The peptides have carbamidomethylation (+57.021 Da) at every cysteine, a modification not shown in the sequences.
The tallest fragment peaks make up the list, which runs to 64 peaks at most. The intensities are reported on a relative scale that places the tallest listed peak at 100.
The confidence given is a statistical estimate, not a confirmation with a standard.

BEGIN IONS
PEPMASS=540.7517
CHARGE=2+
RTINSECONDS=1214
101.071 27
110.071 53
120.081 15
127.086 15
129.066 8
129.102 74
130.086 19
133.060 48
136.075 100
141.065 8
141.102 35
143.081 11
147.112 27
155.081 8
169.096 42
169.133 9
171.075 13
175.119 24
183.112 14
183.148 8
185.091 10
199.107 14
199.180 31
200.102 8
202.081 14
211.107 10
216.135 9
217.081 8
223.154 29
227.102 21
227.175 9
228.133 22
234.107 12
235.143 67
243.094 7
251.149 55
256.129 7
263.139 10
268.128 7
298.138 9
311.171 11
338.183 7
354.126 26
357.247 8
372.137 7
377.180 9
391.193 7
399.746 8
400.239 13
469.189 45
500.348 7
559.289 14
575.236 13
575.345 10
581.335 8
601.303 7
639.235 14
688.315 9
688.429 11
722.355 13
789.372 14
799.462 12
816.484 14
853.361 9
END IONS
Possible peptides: {"INTIM[+15.9949]DSDR": "very likely, 90%"}
Mods: oxidation on M5
Calculated monoisotopic mass: 1079.4917 Da
Cleavages seen: 4 of 8
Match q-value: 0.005
Source protein: ATP-binding cassette glutathione S-conjugate transporter (DASC09_013370, A0AAV5QHA9)
Position in protein: 1524-1532
Precursor neutral mass: 1079.489 Da
Fragment matches:
175.119	y1
377.180	y3
639.235	y5
853.361	y7
228.133	b2
575.236	y5-CH4SO
789.372	y7-CH4SO
211.107	b2-NH3
311.171	b3-H2O

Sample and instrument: Peptides were generated by digestion with trypsin. The fragmentation method was HCD, and the measurements were made on Q Exactive.